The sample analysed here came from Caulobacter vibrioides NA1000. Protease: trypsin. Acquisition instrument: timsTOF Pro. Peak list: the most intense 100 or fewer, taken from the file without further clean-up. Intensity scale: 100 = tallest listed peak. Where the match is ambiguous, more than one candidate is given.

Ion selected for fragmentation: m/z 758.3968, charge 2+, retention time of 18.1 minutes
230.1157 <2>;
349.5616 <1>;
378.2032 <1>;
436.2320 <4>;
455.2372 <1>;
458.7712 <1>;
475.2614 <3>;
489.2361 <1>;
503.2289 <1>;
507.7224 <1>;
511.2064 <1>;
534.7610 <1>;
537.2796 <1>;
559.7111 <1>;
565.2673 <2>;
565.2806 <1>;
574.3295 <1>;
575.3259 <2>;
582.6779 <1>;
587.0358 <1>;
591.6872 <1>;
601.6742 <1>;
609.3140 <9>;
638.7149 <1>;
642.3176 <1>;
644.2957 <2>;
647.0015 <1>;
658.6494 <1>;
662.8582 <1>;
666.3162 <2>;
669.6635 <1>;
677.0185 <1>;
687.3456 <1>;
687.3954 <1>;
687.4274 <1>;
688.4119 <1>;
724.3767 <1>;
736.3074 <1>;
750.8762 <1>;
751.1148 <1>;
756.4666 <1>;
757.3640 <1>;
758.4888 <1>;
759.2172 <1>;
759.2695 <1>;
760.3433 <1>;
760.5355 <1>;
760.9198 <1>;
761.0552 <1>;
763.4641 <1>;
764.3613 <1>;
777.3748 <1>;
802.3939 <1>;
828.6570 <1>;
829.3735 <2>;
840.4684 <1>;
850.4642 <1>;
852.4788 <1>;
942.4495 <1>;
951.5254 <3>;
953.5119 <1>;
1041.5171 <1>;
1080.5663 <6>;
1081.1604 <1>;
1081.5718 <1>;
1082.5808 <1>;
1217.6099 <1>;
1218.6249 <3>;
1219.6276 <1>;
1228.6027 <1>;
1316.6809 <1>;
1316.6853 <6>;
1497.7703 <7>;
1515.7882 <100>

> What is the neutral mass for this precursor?
Computed: 1514.779 Da. Method: (m/z − 1.00728) × 2.

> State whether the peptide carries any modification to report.
No, none.

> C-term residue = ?
Arginine, i.e. R.

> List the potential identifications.
AQVHETYIVAQTR (99%)

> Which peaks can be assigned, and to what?
378.2032 (internal TYI); 436.2320 (b_4); 475.2614 (y_4); 537.2796 (a_5); 565.2673 (b_5); 574.3295 (y_5); 609.3140 (y_10 2+); 666.3162 (b_6); 687.4274 (y_6); 829.3735 (b_7); 850.4642 (y_7); 942.4495 (b_8); 951.5254 (y_8); 1041.5171 (b_9); 1080.5663 (y_9); 1081.5718 (y_9 isotope); 1217.6099 (y_10); 1316.6853 (y_11); 1515.7882 (prec)

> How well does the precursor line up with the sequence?
theoretical_mz=758.3993; error=-3.4 ppm.